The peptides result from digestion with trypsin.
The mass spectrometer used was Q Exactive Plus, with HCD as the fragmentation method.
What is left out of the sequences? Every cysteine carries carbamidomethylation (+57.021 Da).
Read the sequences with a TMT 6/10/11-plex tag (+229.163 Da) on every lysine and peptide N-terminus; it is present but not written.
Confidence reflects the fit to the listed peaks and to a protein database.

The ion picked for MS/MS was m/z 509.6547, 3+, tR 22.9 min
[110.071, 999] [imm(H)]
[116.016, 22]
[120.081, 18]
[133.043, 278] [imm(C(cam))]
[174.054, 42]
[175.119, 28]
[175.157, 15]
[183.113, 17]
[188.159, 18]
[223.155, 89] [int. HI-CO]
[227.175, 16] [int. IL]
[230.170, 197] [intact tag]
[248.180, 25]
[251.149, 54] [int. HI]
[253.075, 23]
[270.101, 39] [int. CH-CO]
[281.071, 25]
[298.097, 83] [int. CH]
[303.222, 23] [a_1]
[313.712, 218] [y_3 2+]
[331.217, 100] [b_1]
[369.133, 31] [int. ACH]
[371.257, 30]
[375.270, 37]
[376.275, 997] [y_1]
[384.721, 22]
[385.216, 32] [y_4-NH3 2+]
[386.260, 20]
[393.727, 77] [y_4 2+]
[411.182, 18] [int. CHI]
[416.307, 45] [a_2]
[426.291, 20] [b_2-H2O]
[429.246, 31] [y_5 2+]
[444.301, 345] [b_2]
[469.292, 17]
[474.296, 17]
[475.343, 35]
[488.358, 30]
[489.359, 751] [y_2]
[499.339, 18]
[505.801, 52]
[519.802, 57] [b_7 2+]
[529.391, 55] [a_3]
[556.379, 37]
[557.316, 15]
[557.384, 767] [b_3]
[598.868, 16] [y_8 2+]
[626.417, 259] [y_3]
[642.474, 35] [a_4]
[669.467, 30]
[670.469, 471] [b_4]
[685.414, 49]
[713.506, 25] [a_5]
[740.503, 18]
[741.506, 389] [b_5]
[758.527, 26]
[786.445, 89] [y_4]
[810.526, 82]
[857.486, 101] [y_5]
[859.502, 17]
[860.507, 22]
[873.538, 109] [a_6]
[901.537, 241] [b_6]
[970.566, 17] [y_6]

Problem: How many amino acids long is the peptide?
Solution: 9 residues in total.

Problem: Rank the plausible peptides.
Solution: TILIACHIK (confidence 99%)